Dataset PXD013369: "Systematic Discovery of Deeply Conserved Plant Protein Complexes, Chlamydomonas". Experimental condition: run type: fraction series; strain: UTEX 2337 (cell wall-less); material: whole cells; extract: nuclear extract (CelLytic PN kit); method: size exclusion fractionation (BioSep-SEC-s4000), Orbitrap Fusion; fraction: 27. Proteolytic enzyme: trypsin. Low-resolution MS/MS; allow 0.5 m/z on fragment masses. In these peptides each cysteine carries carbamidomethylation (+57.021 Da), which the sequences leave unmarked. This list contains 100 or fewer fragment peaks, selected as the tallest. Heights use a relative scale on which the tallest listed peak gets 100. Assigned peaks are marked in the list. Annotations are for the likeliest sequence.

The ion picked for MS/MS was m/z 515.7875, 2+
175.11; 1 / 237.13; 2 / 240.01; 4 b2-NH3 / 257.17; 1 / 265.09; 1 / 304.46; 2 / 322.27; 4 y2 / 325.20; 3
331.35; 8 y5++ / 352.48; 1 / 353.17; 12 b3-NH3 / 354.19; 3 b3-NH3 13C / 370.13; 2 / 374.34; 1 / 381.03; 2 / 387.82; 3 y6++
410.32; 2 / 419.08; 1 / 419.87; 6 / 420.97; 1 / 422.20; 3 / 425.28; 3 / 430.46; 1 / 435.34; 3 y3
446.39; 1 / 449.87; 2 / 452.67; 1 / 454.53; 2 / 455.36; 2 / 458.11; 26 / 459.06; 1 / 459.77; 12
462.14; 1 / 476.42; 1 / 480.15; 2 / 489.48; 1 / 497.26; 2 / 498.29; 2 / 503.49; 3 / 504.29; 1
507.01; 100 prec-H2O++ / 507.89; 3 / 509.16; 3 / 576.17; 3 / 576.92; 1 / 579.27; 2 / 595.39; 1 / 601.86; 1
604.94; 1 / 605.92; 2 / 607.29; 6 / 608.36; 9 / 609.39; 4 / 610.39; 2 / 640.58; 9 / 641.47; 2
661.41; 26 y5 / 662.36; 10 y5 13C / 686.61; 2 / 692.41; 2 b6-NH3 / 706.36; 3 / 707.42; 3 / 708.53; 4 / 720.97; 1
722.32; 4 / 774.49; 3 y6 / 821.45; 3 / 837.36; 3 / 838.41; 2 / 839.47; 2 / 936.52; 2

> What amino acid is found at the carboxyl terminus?
R (arginine).

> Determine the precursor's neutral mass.
The expression (m/z − 1.00728) × 2 evaluates to 1029.560 Da.

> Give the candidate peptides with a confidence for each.
QQLPELFR
How sure: 0.98